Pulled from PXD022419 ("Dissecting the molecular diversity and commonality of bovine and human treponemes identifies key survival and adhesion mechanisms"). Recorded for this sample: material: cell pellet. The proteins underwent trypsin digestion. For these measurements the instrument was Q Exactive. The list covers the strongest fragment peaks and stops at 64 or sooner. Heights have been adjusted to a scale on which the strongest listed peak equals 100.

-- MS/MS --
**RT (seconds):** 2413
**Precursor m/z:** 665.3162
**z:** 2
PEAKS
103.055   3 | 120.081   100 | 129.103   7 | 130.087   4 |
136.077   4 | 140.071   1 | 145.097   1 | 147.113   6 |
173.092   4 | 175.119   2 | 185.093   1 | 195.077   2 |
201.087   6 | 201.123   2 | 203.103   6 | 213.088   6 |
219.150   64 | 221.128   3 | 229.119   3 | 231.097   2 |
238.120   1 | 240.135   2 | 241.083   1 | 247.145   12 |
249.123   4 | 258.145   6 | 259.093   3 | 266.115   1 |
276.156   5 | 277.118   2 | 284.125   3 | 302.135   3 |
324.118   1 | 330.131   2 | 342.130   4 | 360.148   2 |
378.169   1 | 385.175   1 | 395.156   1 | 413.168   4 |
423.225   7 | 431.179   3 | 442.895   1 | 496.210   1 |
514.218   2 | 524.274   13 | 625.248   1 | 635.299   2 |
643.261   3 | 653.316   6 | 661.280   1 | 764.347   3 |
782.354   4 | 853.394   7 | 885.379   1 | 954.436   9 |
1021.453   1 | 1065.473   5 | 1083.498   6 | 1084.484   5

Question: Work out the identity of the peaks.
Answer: [(147.113, "y1"), (276.156, "y2"), (423.225, "y3"), (524.274, "y4"), (653.316, "y5"), (782.354, "y6"), (853.394, "y7"), (954.436, "y8"), (1083.498, "y9"), (247.145, "b2"), (129.103, "y1-H2O"), (130.087, "y1-NH3"), (258.145, "y2-H2O"), (635.299, "y5-H2O"), (764.347, "y6-H2O"), (1065.473, "y9-H2O"), (219.150, "a2"), (145.097, "internal TA-CO"), (173.092, "internal TA"), (201.087, "internal AE"), (201.123, "internal VE-CO"), (203.103, "internal ET-CO"), (213.088, "internal ET-H2O"), (221.128, "internal TF-CO"), (229.119, "internal VE"), (231.097, "internal ET"), (241.083, "internal EE-H2O"), (249.123, "internal TF"), (259.093, "internal EE"), (277.118, "internal FE"), (284.125, "internal ETA-H2O"), (302.135, "internal ETA"), (330.131, "internal AEE"), (378.169, "internal ETF"), (431.179, "internal ETAE"), (120.081, "F immonium")]

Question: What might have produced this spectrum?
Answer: FVETAEETFEK - 99%

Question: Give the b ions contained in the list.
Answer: b2.